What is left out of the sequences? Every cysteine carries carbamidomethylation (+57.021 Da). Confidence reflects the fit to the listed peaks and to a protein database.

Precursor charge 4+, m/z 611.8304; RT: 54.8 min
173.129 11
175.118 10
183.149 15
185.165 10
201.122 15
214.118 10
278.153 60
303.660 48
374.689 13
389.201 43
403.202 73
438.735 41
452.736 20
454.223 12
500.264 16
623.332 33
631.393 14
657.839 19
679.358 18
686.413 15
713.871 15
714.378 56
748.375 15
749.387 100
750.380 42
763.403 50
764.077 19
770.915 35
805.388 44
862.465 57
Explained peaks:
LS-CO internal	173.129
LS internal	201.122
b_3	214.118
y_2	278.153
b_8++	403.202
b_9++	452.736
y_9++	500.264
b_12++	623.332
y_12++	657.839
y_13++	714.378
y_7	749.387
y_21+++	763.403
y_14++	770.915
b_8	805.388
y_8	862.465
Peptide: GVGPNKDHVLLDLSHIGAETIMK
Confidence: very strong
Not ruled out: none
PTMs: none
Formula: C107H178N30O33S
Theoretical neutral mass: 2443.2893 Da
Share of listed intensity explained: 65%
Bonds covered: 11 of 22

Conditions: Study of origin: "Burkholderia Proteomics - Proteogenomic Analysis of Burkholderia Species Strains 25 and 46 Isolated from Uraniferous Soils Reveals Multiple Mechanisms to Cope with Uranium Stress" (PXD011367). organism=Burkholderia sp. H5.7(2011). Conditions of this sample: strain: SRS-46; genome: SAMN08567954; material: cells; treatment: uranyl nitrate; dose: 1000 µM uranium; time: 1 day; medium: 4 M medium with 0.04% yeast extract. The proteins were cleaved with trypsin. Measured on Q Exactive.